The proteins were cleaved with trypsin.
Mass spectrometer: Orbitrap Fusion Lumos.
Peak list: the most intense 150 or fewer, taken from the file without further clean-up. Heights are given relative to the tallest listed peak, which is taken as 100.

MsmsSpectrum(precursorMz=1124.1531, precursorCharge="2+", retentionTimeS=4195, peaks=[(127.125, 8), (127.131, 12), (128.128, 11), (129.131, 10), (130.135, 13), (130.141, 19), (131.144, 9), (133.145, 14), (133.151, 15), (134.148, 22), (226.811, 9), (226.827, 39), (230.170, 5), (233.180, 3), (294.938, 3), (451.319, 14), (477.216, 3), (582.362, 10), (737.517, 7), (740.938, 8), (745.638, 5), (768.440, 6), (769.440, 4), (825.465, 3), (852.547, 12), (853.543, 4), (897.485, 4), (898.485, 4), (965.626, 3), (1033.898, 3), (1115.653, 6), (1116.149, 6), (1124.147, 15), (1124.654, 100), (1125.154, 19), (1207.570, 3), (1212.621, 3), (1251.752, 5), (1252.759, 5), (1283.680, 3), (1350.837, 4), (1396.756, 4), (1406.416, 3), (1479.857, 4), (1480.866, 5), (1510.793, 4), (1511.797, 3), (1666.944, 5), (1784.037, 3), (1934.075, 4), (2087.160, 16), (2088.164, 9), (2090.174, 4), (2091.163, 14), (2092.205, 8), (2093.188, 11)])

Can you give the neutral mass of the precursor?
It comes to 2246.292 Da, via (m/z − 1.00728) × 2.

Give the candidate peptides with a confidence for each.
{"[TMTpro]-K[TMTpro]DIATNVEWMK[TMTpro]": "99%"}

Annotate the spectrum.
  134.15 tag reporter
  130.14 tag reporter
  133.15 tag reporter
  1124.15 precursor++
  451.32 y1+
  133.15 tag reporter
  130.14 tag reporter
  852.55 b2+
  127.13 tag reporter
  128.13 tag reporter
  582.36 y2+
  129.13 tag reporter
  131.14 tag reporter
  127.13 tag reporter
  737.52 b1+
  1115.65 precursor-NH3++
  768.44 y3+
  1116.15 precursor-NH3++ 13C
  1480.87 b8+ 13C
  1251.75 b6+
  1252.76 b6+ 13C
  1510.79 y10+
  1350.84 b7+
  1479.86 b8+
  897.49 y4+
  769.44 y3+ 13C
  853.54 b2+ 13C
  898.49 y4+ 13C
  1511.80 y10+ 13C
  965.63 b3+

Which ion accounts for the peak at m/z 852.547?
m/z 852.547 corresponds to b2+, i.e. the first 2 residues (KD), charge 1+.